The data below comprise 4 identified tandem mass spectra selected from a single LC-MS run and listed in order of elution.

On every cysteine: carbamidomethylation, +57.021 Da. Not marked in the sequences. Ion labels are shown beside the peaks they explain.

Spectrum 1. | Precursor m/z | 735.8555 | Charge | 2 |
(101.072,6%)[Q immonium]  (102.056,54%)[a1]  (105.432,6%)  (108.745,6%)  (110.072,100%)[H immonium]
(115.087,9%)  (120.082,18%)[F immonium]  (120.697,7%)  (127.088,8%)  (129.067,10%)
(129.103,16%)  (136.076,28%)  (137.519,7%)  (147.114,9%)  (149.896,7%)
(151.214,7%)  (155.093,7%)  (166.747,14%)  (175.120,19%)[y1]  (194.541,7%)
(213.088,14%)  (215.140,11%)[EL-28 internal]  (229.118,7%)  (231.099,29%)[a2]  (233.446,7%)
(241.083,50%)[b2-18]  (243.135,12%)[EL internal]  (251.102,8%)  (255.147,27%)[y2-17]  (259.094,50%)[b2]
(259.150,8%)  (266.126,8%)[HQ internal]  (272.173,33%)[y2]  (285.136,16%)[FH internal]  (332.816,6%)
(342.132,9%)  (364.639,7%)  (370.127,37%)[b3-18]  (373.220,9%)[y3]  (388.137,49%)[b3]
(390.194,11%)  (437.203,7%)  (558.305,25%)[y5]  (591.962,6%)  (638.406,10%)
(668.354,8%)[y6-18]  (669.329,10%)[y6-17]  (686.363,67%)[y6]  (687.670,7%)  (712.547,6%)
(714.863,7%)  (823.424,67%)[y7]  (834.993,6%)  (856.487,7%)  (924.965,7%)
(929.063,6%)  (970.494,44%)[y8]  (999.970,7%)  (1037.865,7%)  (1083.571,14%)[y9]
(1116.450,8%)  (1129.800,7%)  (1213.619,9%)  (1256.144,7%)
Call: EEELFHQQGTPR, near certain
Modifications: none | Formula: C63H95N19O22 | Protein: Lamin-B1 (LMNB1, P20700) | Species: Homo sapiens | Neutral mass: 1469.696 Da | Residues the ladder does not order: Q8-G9

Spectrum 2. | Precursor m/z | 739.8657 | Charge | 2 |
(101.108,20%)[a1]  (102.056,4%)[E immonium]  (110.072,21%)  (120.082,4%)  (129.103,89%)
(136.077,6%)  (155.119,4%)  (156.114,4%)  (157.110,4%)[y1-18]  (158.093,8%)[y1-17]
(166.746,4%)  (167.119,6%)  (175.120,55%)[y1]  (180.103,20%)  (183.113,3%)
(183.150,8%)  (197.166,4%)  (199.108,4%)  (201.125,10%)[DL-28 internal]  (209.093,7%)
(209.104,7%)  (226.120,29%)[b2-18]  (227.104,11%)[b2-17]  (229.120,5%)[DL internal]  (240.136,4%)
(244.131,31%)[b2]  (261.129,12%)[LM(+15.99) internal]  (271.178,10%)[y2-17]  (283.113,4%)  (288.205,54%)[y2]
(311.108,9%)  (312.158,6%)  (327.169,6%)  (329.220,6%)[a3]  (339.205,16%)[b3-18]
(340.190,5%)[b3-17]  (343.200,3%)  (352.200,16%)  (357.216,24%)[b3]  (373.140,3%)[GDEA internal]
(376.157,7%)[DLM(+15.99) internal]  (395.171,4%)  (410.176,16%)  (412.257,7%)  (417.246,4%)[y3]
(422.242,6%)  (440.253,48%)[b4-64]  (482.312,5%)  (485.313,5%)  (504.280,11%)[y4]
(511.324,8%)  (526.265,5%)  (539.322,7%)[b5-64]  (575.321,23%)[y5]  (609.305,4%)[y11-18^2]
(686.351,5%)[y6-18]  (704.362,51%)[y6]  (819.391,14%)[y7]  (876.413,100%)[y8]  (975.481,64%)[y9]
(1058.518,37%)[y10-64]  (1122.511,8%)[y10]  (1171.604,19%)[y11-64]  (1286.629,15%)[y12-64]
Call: KDLM(+15.99)VGDEASELR, very likely
Modifications: oxidation on M4 | Formula: C60H103N17O24S | Protein: Actin-related protein 2 (ACTR2, P61160) | Species: Homo sapiens | Neutral mass: 1477.717 Da | Residues the ladder does not order: K1-D2

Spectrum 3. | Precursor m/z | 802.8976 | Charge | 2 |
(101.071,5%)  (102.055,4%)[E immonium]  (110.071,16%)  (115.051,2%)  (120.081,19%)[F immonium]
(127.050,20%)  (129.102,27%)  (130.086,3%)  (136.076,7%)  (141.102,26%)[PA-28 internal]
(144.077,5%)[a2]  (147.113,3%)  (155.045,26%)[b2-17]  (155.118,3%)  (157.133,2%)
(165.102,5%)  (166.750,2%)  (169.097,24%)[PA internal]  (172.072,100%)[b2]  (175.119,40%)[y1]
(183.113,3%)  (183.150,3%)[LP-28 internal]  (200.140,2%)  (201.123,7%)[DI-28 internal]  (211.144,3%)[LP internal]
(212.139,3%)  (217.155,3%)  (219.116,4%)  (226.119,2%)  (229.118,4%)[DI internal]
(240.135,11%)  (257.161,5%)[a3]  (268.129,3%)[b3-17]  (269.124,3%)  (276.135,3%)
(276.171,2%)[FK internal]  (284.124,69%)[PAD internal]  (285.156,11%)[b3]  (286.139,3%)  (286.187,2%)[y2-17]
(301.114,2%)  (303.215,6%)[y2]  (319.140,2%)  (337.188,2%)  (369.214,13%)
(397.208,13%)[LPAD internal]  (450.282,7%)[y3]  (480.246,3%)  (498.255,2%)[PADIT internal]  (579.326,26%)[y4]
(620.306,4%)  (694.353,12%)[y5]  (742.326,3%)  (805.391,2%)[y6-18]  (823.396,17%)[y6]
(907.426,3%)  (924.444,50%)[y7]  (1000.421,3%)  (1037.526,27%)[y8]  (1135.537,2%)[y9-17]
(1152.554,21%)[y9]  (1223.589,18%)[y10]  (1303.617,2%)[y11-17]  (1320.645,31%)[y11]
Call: GNLPADITEDEFKR, near certain
Modifications: none | Formula: C69H109N19O25 | Protein: Splicing factor, proline- and glutamine-rich (SFPQ, P23246) | Species: Homo sapiens | Neutral mass: 1603.781 Da | Residues the ladder does not order: G1-N2

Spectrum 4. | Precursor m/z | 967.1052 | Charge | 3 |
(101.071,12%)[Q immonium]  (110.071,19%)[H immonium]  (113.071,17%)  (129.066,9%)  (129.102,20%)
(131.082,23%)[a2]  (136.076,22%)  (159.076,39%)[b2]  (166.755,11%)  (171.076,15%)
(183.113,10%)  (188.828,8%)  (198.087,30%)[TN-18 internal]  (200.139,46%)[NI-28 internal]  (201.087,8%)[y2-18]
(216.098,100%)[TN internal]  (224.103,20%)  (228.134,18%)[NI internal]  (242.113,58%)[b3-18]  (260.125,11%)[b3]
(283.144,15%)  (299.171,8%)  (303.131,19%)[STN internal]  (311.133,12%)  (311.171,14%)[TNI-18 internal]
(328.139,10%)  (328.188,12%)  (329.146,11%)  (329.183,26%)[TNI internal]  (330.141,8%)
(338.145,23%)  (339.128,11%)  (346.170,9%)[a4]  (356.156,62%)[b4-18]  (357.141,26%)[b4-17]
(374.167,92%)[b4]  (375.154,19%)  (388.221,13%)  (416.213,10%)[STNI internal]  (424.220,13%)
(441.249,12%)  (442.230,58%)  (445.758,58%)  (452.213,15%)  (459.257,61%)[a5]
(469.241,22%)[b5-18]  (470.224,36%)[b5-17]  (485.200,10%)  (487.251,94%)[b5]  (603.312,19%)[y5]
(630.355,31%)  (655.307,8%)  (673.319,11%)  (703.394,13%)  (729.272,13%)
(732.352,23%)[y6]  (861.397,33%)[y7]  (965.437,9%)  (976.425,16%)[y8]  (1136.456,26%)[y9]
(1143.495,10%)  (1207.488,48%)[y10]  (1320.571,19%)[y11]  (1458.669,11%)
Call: ASTNIQDTEGNTPLHLACDEERVEEA, very likely
Modifications: only the fixed ones | Formula: C117H187N35O49S | Protein: 26S proteasome non-ATPase regulatory subunit 10 (PSMD10, O75832) | Species: Homo sapiens | Neutral mass: 2898.294 Da | Residues the ladder does not order: A1-S2, Q6-H15, R22-A26

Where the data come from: The biological material was derived from Homo sapiens. The sample: clinical group: histologically normal; time: adult; material: B cells; extract: basic reversed-phase peptide fractionation; method: basic reversed-phase fractionation, LTQ Orbitrap Velos; fraction: 15. Ions fragmented via HCD.